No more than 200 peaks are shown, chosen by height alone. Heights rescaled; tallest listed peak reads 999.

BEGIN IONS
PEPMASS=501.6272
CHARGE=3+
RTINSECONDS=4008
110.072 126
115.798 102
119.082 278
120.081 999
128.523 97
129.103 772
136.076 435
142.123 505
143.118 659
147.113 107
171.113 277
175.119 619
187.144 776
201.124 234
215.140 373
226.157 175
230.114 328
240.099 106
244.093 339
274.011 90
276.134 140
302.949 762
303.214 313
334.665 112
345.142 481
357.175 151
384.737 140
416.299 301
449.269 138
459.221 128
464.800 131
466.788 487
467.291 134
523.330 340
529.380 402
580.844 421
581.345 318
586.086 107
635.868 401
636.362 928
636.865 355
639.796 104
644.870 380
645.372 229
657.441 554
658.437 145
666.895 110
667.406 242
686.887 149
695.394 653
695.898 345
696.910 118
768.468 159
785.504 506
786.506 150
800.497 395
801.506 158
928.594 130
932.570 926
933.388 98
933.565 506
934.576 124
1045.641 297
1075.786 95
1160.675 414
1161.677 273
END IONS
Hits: {"ITQDIFQQLLKR": "99%"}
Modified residues: none | Formula: C68H115N19O19 | Explained intensity: 65% | Bond coverage: 11 of 11 | Protein: Methionine--tRNA ligase, cytoplasmic (MARS1, P56192) | Taxon: Homo sapiens | Order not shown by the fragments: none
Explained peaks: 175.119 y1, 303.214 y2, 416.299 y3, 529.380 y4, 657.441 y5, 785.504 y6, 932.570 y7, 466.788 y7 2+, 1045.641 y8, 523.330 y8 2+, 1160.675 y9, 580.844 y9 2+, 644.870 y10 2+, 695.394 y11 2+, 215.140 b2, 768.468 y6-NH3, 384.737 y6-NH3 2+, 635.868 y10-H2O 2+, 636.362 y10-NH3 2+, 686.887 y11-NH3 2+, 187.144 a2, 230.114 internal TQ, 244.093 internal QD, 276.134 internal FQ, 345.142 internal TQD, 357.175 internal QDI, 120.081 Imm-F, 467.291 y7 2+ M+1, 581.345 y9 2+ M+1, 636.865 y10-NH3 2+ M+1, 645.372 y10 2+ M+1, 695.898 y11 2+ M+1, 786.506 y6 M+1, 1161.677 y9 M+1

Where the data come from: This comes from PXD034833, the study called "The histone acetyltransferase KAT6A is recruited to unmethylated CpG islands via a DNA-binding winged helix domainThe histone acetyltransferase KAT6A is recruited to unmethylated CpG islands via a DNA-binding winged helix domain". The sample was sourced from Homo sapiens. Proteins were subjected to digestion with trypsin. Mass spectrometer: Q Exactive HF. Fragmentation method: HCD.